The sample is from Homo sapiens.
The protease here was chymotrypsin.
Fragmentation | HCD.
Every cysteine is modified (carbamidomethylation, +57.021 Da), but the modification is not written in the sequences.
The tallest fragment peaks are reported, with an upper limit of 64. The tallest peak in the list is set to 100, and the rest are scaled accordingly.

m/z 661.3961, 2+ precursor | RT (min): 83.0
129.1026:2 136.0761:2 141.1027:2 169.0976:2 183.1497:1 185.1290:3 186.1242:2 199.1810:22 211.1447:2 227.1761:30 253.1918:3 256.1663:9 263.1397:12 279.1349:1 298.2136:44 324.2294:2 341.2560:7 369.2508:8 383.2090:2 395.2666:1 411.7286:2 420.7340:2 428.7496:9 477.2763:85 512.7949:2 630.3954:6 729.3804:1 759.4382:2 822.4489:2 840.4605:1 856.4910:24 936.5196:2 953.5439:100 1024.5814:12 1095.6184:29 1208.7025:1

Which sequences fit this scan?
ILAAPPETRIQL
ID confidence: 99%
Lower-ranked matches: n/a

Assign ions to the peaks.
- 630.3954: y5
- 759.4382: y6
- 856.4910: y7
- 428.7496: y7++
- 953.5439: y8
- 477.2763: y8++
- 1024.5814: y9
- 512.7949: y9++
- 1095.6184: y10
- 1208.7025: y11
- 227.1761: b2
- 298.2136: b3
- 369.2508: b4
- 936.5196: y8-NH3
- 199.1810: a2
- 341.2560: a4
- 141.1027: internal AP-CO
- 169.0976: internal AP
- 185.1290: internal LA
- 256.1663: internal LAA